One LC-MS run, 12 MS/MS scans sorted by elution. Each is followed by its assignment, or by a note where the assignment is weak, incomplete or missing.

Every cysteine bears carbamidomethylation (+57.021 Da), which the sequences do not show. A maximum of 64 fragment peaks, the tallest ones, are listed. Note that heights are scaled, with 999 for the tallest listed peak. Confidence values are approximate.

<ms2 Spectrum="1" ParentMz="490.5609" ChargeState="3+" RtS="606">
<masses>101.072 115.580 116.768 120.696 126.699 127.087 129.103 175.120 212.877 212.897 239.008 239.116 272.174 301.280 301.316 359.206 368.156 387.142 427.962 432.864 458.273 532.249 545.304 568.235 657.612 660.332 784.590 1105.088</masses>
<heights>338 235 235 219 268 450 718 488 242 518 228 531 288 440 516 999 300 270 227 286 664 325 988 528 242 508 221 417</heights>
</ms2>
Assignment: THEAEQNDSVSPR [99%]
Backbone bonds with an ion: 9 of 12 | Taxon: Homo sapiens | Residues whose order the peaks leave open: T1-H2, A4-E5, Q6-N7
Peak assignments: y1 175.12, y2 272.17, y3 359.21, y4 458.27, y5 545.30, y6 660.33, b2 239.12, b3 368.16, b5 568.24, Imm-Q 101.07

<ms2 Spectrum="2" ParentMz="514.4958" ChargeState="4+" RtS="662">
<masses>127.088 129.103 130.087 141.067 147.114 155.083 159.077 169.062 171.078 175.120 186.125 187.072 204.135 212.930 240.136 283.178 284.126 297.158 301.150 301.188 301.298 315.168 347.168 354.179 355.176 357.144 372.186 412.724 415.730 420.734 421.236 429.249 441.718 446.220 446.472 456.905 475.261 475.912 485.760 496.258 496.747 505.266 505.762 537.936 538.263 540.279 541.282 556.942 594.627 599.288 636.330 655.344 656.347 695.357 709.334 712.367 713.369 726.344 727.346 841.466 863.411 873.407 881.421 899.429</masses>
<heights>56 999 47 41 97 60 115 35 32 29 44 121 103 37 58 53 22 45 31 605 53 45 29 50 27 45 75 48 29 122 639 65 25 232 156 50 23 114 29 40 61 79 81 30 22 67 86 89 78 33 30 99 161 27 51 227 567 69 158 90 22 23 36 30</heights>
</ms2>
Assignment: EGSP[+15.9949]GADGPP[+15.9949]GRDGAAGVKGDR [70%]
Peak assignments: y1 175.12, y3 347.17, y4 475.26, y9++ 415.73, y13++ 636.33, y14+++ 456.91, y15++ 713.37, y15+++ 475.91, y17+++ 537.94, y18+++ 556.94, y19+++ 594.63, y19++++ 446.22, b2 187.07, b2-H2O 169.06, a2 159.08, y19++++ M+1 446.47

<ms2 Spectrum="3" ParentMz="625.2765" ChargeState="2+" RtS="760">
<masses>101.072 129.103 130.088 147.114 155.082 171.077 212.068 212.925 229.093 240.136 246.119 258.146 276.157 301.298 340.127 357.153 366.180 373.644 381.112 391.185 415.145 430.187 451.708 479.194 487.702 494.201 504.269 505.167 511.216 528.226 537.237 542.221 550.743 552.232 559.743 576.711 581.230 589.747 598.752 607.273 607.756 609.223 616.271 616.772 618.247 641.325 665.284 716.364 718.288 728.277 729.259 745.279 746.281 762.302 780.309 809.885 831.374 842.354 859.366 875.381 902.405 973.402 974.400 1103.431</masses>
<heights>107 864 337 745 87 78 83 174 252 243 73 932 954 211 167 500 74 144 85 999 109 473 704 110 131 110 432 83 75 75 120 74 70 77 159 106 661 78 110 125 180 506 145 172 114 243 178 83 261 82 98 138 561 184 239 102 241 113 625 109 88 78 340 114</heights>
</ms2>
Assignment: NNQIDHIDEK plus an aluminium ion in place of three protons (+23.958 Da), site not determined [90%]
Taxon: Homo sapiens
Peak assignments: y1 147.11, y2 276.16, y3 391.19, y4 504.27, y5 641.33, y6 780.31, b2 229.09, b3 357.15, b5 609.22, b6 746.28, b6++ 373.64, b7 859.37, b7++ 430.19, b8 974.40, b8++ 487.70, b9 1103.43, y1-H2O 129.10, y1-NH3 130.09, y2-H2O 258.15, y6-H2O 762.30, y7-H2O 875.38, y9-NH3++ 559.74, b2-NH3 212.07, b3-NH3 340.13, b6-H2O 728.28, b6-NH3 729.26, b8-NH3++ 479.19, a5 581.23, a6 718.29, a7 831.37, precursor-H2O++ 616.27, internal HID 366.18, internal D[+23.9581]HID 505.17, Imm-Q 101.07, precursor-H2O++ M+1 616.77

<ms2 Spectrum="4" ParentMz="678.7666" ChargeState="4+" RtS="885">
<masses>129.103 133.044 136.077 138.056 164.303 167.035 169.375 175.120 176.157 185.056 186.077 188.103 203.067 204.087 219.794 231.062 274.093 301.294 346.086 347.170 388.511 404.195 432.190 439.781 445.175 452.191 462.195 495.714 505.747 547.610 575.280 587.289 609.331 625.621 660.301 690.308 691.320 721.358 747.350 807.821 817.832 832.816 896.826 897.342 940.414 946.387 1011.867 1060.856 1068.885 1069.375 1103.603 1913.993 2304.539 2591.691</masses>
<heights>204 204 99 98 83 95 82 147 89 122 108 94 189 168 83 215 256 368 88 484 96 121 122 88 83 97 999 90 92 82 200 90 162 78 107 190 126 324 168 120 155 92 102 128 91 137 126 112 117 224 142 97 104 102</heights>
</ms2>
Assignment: N[+0.9840]DDQKDTDQDGRGDACDDDIDGDR [90%]
Backbone bonds with an ion: 8 of 23 | Taxon: Homo sapiens | Residues whose order the peaks leave open: N1-D2, Q4-C16, G22-D23
Peak assignments: y1 175.12, y3 347.17, y4 462.20, y5 575.28, y6 690.31, b2 231.06, b3 346.09, b16++ 896.83, b18++ 1011.87, b19++ 1069.38, y4-NH3 445.18, b15-H2O++ 807.82, b19-NH3++ 1060.86, a2 203.07, Imm-C(cam) 133.04

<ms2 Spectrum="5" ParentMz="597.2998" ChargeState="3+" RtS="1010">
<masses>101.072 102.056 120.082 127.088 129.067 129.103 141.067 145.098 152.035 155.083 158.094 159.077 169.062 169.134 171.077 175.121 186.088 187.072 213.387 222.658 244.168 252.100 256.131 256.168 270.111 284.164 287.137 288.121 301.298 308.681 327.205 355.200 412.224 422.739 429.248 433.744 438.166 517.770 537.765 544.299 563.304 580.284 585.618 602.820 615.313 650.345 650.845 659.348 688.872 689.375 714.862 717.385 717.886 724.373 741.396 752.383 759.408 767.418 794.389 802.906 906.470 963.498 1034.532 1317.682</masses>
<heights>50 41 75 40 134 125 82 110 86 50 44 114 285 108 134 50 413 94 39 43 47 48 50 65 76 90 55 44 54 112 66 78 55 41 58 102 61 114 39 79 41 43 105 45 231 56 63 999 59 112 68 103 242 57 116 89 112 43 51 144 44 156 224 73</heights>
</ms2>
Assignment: none found

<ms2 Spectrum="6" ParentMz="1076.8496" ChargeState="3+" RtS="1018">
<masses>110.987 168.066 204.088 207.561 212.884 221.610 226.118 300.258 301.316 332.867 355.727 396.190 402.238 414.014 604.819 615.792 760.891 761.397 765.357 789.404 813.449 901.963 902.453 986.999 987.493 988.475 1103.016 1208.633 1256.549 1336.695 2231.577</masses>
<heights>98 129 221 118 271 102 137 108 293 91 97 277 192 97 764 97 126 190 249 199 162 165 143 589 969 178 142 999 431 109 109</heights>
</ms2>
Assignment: GEQGEAGQKGDAGAP[+15.9949]GPQGPSGAP[+15.9949]GPQGPTGVTGPK [35%]
Peak assignments: y4 402.24, y9 813.45, y13 1208.63, y13++ 604.82, y15 1336.70, y17++ 760.89, y18++ 789.40, y20++ 901.96, y22++ 987.00, b14 1256.55, internal PQ 226.12, internal P[+15.9949]GPQ 396.19, y17++ M+1 761.40, y22++ M+1 987.49

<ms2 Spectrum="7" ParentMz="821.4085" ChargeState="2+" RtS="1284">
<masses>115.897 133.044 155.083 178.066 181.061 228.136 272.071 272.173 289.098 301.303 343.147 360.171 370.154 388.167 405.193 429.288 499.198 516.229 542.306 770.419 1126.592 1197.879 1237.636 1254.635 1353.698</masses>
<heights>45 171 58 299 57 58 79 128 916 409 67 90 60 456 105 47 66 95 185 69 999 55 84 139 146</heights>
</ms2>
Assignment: CQVQPSATLDAAQPR [90%]
Backbone bonds with an ion: 6 of 14 | Taxon: Homo sapiens | Residues whose order the peaks leave open: C1-Q2, P5-T8, L9-D10, A11-Q13, P14-R15
Peak assignments: y2 272.17, y5 542.31, y7 770.42, y11 1126.59, b2 289.10, b3 388.17, b4 516.23, b2-NH3 272.07, b3-H2O 370.15, b4-NH3 499.20, a1 133.04, a3 360.17, internal QV 228.14

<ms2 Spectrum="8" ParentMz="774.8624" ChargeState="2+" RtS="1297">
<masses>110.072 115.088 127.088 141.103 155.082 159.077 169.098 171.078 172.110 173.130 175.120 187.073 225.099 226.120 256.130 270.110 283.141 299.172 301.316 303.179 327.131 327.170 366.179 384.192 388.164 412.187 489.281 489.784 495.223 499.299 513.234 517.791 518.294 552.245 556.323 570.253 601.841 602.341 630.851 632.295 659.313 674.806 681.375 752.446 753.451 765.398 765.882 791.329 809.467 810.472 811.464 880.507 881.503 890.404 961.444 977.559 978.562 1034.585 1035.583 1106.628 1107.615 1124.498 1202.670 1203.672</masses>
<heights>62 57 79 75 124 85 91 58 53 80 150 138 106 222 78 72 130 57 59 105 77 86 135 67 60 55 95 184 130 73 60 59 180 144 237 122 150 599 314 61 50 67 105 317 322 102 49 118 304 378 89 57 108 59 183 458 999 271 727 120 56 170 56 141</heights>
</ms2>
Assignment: TVSHYAVGDEWER [85%]
Backbone bonds with an ion: 6 of 12 | Taxon: Homo sapiens | Residues whose order the peaks leave open: T1-V2, S3-H4, G8-E12
Peak assignments: y1 175.12, y6 791.33, y7 890.40, y8 961.44, y9 1124.50, y11++ 674.81, b6 659.31, a2 173.13, Imm-H 110.07

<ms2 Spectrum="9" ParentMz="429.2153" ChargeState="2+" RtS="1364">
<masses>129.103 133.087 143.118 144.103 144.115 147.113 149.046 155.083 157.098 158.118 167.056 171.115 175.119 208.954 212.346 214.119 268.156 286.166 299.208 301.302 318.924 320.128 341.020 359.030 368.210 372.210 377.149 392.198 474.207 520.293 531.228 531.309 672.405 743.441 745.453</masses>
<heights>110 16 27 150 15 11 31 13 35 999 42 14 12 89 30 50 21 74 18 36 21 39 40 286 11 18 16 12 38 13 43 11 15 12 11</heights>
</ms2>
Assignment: GVGLGPGPM[+15.9949]G [55%] / GVGLGPGP[+15.9949]MG [35%]
Taxon: Homo sapiens
Peak assignments for the first candidate: y3 320.13, y4 377.15, y5 474.21, y6 531.23, b2 157.10, b3 214.12, b7-H2O 520.29, a2 129.10

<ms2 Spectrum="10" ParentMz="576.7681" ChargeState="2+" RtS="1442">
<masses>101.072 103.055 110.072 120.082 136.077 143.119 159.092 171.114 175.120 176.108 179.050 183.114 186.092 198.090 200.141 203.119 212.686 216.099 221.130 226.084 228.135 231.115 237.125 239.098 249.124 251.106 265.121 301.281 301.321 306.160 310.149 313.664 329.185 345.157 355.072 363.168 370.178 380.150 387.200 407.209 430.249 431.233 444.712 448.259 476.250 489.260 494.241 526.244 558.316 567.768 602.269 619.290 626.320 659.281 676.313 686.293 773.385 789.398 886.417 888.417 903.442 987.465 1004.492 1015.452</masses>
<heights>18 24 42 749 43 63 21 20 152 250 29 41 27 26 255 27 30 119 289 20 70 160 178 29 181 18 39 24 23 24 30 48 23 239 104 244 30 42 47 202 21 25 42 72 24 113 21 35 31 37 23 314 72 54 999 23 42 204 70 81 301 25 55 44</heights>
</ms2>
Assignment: TYDFHGAWR [90%]
Backbone bonds with an ion: 6 of 8 | Taxon: Homo sapiens | Residues whose order the peaks leave open: G6-W8
Peak assignments: y1 175.12, y4 489.26, y5 626.32, y5++ 313.66, y6 773.39, y6++ 387.20, y7 888.42, y7++ 444.71, y8++ 526.24, b2 265.12, b3 380.15, a2 237.13, precursor-H2O++ 567.77, Imm-H 110.07, Imm-F 120.08, Imm-Y 136.08, Imm-W 159.09

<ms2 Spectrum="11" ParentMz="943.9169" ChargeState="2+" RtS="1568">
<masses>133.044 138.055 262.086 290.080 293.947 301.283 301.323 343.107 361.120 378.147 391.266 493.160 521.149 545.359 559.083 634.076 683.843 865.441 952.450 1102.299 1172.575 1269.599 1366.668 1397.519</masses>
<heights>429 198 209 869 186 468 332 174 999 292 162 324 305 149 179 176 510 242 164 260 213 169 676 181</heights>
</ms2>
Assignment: CEACPPGYSGPTHQGVGL [90%]
Backbone bonds with an ion: 6 of 17 | Taxon: Homo sapiens | Residues whose order the peaks leave open: C1-E2, G7-S9, G10-L18
Peak assignments: y9 865.44, y12 1172.58, y13 1269.60, y14 1366.67, y14++ 683.84, b2 290.08, b3 361.12, b4 521.15, b3-H2O 343.11, a1 133.04, a2 262.09

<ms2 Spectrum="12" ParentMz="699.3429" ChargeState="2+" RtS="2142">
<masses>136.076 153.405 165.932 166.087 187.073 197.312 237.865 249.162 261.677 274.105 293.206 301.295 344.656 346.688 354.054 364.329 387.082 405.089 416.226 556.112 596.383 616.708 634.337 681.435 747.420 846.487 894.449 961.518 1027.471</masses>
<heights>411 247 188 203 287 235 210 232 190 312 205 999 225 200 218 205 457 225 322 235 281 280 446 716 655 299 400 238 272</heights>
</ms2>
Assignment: ADSYDVLFASGPR [99%]
Backbone bonds with an ion: 7 of 12 | Taxon: Homo sapiens | Residues whose order the peaks leave open: A1-D2, F8-A9, S10-R13
Peak assignments: y4 416.23, y6 634.34, y7 747.42, y8 846.49, y9 961.52, b2 187.07, b3 274.11, Imm-Y 136.08

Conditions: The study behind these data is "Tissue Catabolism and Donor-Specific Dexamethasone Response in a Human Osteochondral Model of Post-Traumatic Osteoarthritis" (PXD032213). Biological source: Homo sapiens. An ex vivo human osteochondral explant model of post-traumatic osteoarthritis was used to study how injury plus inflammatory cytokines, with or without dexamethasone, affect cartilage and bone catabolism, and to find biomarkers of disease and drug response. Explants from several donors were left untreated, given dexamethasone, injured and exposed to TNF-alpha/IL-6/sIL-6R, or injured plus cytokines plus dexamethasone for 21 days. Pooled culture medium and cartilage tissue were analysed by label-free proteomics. Digestion of the proteins employed trypsin. Spectra were recorded on Q Exactive HF-X using HCD fragmentation.